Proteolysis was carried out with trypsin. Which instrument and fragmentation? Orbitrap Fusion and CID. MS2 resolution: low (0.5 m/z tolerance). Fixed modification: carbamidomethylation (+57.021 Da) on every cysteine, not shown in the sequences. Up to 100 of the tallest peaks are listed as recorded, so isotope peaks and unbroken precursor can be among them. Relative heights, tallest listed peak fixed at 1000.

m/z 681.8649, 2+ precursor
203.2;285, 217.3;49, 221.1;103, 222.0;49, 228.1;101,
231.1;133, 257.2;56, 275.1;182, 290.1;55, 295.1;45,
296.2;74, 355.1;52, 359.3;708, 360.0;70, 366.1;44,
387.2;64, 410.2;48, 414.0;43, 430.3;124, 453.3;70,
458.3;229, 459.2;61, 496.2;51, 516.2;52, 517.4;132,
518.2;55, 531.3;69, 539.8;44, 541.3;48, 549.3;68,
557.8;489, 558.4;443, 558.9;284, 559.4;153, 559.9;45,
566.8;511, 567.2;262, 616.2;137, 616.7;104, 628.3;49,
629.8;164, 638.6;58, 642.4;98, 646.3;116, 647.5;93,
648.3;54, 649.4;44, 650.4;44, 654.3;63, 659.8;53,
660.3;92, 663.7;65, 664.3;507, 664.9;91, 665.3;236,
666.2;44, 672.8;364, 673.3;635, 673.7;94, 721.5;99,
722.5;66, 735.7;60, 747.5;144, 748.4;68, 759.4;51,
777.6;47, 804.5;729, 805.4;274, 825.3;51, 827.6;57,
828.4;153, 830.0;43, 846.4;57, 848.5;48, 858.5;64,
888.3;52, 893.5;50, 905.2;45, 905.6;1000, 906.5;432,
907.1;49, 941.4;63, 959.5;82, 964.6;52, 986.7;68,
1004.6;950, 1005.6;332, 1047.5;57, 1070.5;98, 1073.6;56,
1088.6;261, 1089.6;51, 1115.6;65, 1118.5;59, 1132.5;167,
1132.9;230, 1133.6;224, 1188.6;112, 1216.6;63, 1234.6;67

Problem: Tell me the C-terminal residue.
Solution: The residue is lysine (K).

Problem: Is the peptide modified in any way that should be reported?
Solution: No, none.

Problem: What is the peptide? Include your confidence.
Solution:
* MVQVTGTELEKK (99%)

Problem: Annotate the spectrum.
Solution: 275.1 y2, 517.4 y4, 646.3 y5, 747.5 y6, 804.5 y7, 905.6 y8, 1004.6 y9, 1132.9 y10, 566.8 y10^2, 616.7 y11^2, 231.1 b2, 359.3 b3, 458.3 b4, 616.2 b6, 846.4 b8, 959.5 b9, 1088.6 b10, 1216.6 b11, 257.2 y2-18, 387.2 y3-17, 628.3 y5-18, 986.7 y9-18, 1115.6 y10-17, 541.3 b5-18, 828.4 b8-18, 1070.5 b10-18, 203.2 a2, 430.3 a4, 531.3 a5, 1188.6 a11, 673.3 precursor-18^2, 459.2 b4 13C, 518.2 y4 13C, 748.4 y6 13C, 805.4 y7 13C, 906.5 y8 13C, 1005.6 y9 13C, 1089.6 b10 13C

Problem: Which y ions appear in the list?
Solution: y2, y4, y5, y6, y7, y8, y9, y10 and y11.

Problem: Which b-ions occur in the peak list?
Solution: b2, b3, b4, b6, b8, b9, b10 and b11.

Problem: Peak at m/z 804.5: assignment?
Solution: Identity of m/z 804.5: y7 - the last 7 residues (GTELEKK), charge 1+.